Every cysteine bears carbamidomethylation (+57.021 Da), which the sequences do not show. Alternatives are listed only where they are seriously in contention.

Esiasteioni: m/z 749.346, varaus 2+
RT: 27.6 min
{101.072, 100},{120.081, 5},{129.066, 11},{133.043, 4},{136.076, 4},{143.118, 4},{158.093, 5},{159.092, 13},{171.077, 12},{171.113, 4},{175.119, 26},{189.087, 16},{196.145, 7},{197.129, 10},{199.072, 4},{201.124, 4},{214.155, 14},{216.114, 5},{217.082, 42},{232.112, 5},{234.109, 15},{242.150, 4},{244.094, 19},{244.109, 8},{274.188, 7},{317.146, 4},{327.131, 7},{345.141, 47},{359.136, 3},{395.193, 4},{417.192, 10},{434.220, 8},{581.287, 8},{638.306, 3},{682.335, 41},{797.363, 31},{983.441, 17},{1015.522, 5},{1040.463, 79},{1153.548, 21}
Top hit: TDQIGWDTFCVR
Reliability: almost certain
Molecular formula: C65H96N18O21S | Theoretical neutral mass: 1496.6718 Da | Intensity explained: 87% | Backbone bonds with an ion: 10 of 11 | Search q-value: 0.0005 | From protein: Collagen alpha-1(XII) chain (COL12A1, A0A3Q2HPX3) | Protein positions: 2214-2225 | Organism: Equus caballus | Measured neutral mass: 1496.677 Da | Residues whose order the peaks leave open: T1-D2
Ions assigned: 101.072 imm. Q | 1040.463 y8 | 345.141 b3 | 217.082 b2 | 682.335 y5 | 797.363 y6 | 175.119 y1 | 1153.548 y9 | 244.094 int. DQ | 983.441 y7 | 189.087 a2 | 214.155 int. QI-28 | 159.092 imm. W | 417.192 y3-17 | 244.109 int. GW | 581.287 y4 | 434.220 y3 | 327.131 b3-18 | 274.188 y2 | 120.081 imm. F | 158.093 y1-17 | 216.114 int. GW-28 | 133.043 imm. C(cam) | 171.113 int. IG | 199.072 b2-18 | 317.146 a3 | 143.118 int. IG-28 | 242.150 int. QI | 359.136 int. GWD

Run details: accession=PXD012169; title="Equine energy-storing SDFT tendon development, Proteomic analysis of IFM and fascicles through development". The sample under study is from Equus caballus. Recorded for this sample: material: superficial digital flexor tendon interfascicular matrix; time: foetus (6-9 months gestation). The protein sample was treated with trypsin for digestion. The peptides were measured on Q Exactive.